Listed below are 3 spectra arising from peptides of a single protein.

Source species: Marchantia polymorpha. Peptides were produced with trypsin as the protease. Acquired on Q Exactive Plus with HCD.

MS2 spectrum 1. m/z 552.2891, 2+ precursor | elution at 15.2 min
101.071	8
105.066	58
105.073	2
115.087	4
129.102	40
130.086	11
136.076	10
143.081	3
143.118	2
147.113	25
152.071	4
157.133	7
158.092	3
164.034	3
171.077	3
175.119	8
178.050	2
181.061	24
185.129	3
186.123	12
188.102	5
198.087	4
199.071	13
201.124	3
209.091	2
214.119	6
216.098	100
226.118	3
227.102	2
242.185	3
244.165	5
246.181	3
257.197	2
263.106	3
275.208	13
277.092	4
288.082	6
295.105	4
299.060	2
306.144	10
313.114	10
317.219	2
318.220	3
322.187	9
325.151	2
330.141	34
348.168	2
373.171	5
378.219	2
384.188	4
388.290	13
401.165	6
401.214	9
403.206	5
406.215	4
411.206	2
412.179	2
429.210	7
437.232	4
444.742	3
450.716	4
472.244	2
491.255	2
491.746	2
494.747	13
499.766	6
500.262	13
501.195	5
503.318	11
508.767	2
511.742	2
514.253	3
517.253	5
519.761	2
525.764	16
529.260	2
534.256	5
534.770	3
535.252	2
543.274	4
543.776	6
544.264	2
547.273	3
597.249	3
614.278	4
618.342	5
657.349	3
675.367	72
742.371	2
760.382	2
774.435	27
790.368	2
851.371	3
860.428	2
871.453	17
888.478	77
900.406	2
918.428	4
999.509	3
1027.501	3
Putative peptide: SQNVGDDLKK
Chance of being right: 0.99
Other possibilities: none
Annotation: 101.071 imm Q | 129.102 y1-H2O | 130.086 y1-NH3 | 147.113 y1 | 186.123 int NV-CO | 188.102 a2 | 198.087 b2-H2O | 199.071 b2-NH3 | 214.119 int NV | 216.098 b2 | 242.185 int LK | 257.197 y2-H2O | 275.208 y2 | 288.082 int GDD | 313.114 b3-NH3 | 330.141 b3 | 388.290 y3 | 401.165 int GDDL | 401.214 a4 | 412.179 b4-NH3 | 429.210 b4 | 444.742 y8(2+) | 499.766 y9-H2O(2+) | 500.262 y9-NH3(2+) | 503.318 y4 | 508.767 y9(2+) | 543.776 p-NH3(2+) | 618.342 y5 | 657.349 y6-H2O | 675.367 y6 | 774.435 y7 | 871.453 y8-NH3 | 888.478 y8 | 999.509 y9-NH3

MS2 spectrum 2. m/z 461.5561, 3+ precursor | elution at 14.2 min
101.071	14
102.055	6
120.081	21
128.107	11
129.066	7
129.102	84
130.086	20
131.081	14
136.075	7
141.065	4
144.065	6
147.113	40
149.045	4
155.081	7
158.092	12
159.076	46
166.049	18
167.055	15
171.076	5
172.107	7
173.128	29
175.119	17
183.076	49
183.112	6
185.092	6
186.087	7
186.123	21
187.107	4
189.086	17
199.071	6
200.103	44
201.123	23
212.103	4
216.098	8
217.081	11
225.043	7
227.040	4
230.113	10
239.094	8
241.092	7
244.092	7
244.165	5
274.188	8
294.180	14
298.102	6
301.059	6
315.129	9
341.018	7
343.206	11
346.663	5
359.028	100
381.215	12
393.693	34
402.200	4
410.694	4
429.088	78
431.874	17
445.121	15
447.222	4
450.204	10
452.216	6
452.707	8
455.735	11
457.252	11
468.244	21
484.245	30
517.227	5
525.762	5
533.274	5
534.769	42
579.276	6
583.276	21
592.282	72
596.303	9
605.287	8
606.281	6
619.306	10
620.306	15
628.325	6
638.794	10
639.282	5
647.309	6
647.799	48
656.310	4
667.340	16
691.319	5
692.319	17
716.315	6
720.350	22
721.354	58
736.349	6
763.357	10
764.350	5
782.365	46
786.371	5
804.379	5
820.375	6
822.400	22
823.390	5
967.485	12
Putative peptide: AQDTGKDAQSSFK
Chance of being right: 0.99
Other possibilities: none
Annotation: 101.071 imm Q | 120.081 imm F | 129.102 y1-H2O | 130.086 y1-NH3 | 147.113 y1 | 172.107 a2 | 183.076 b2-NH3 | 200.103 b2 | 294.180 y2 | 298.102 b3-NH3 | 315.129 b3 | 381.215 y3 | 402.200 int DTGK | 447.222 y8-NH3(2+) | 455.735 y8(2+) | 468.244 y4 | 484.245 y9(2+) | 525.762 y10-H2O(2+) | 534.769 y10(2+) | 579.276 y5-NH3 | 592.282 y11(2+) | 596.303 y5 | 647.309 y12-H2O(2+) | 647.799 y12-NH3(2+) | 656.310 y12(2+) | 667.340 y6 | 716.315 b7 | 764.350 y7-H2O | 782.365 y7 | 967.485 y9

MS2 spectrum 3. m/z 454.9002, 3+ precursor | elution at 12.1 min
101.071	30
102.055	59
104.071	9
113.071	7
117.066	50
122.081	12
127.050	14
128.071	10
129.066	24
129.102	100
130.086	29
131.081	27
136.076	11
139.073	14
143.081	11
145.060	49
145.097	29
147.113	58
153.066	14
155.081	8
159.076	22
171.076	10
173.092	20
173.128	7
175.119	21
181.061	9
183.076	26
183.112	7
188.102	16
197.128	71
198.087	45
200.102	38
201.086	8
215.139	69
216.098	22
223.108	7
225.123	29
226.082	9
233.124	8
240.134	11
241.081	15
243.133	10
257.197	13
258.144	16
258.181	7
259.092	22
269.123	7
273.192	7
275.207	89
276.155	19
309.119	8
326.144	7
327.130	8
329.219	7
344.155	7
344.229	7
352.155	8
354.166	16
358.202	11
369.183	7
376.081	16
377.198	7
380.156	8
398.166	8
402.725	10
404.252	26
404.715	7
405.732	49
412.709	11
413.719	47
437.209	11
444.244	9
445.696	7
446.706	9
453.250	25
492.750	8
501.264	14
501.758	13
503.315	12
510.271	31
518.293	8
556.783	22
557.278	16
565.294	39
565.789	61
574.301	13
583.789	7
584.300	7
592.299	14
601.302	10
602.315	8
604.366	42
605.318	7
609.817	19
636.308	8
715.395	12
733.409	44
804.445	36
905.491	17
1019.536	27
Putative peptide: GSAQNTAETVKEK
Chance of being right: 0.99
Other possibilities: none
Annotation: 101.071 imm Q | 102.055 imm E | 117.066 a2 | 127.050 b2-H2O | 129.102 y1-H2O | 130.086 y1-NH3 | 145.060 b2 | 147.113 y1 | 188.102 a3 | 198.087 b3-H2O | 216.098 b3 | 258.144 y2-H2O | 276.155 y2 | 326.144 b4-H2O | 327.130 b4-NH3 | 329.219 int TVK | 344.155 b4 | 358.202 y6-H2O(2+) | 402.725 y7(2+) | 404.252 y3 | 444.244 y8-H2O(2+) | 453.250 y8(2+) | 501.264 y9-H2O(2+) | 501.758 y9-NH3(2+) | 503.315 y4 | 510.271 y9(2+) | 565.294 y10-H2O(2+) | 565.789 y10-NH3(2+) | 574.301 y10(2+) | 601.302 y11-NH3(2+) | 604.366 y5 | 609.817 y11(2+) | 715.395 y6-H2O | 733.409 y6 | 804.445 y7 | 905.491 y8 | 1019.536 y9

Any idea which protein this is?
Uncharacterized protein (AXG93_1478s1070, A0A176VKW0).

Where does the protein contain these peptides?
GSAQNTAETVKEK (102-114), SQNVGDDLKK (184-193), AQDTGKDAQSSFK (260-272).

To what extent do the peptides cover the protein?
The protein has 320 residues and they cover 36 of them (11%).